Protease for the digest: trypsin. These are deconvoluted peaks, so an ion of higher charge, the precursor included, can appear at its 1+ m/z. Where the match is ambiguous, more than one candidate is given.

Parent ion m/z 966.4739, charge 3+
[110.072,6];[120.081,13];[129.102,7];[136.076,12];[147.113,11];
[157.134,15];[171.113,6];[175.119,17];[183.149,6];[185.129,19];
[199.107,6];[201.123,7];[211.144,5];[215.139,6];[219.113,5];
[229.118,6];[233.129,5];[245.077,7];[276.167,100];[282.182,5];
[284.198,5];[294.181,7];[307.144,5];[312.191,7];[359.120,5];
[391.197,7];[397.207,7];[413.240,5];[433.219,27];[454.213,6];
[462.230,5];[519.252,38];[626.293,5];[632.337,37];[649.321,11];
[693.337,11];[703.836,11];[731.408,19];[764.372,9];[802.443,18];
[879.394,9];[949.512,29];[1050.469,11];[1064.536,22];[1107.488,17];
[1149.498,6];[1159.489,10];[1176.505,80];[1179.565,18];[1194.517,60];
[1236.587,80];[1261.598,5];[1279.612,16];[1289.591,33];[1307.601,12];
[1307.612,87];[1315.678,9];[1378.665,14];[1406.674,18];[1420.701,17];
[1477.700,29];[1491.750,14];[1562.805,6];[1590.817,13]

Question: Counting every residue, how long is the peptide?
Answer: Peptide length = 28 residues.

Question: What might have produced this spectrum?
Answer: {"RFEPYADNGGSIVAIAGDDFAVIGADTR": "99%"}

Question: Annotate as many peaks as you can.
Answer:
120.081: imm(F)
136.076: imm(Y)
157.134: int(AI-CO)
171.113: int(VA)
175.119: y1
185.129: int(AI)
201.123: int(SI)
219.113: int(FA)
276.167: y2
284.198: int(IVA)
359.120: int(AGDD)
391.197: y3
433.219: b3
462.230: y4
519.252: y5
632.337: y6
693.337: b5
703.836: b13^2
731.408: y7
764.372: b6
802.443: y8
879.394: b7
949.512: y9
1050.469: b9
1064.536: y10
1107.488: b10
1176.505: b11-H2O
1179.565: y11
1194.517: b11
1236.587: y12
1279.612: a12
1289.591: b12-H2O
1307.601: b12
1307.612: y13
1406.674: b13
1420.701: y14
1477.700: b14
1491.750: y15

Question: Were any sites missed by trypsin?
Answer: The number of missed sites is 1: after R1.

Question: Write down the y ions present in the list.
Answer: y1, y2, y3, y4, y5, y6, y7, y8, y9, y10, y11, y12, y13, y14 and y15.

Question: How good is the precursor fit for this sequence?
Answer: The m/z calculates to 966.4737, so the error is +0.2 ppm.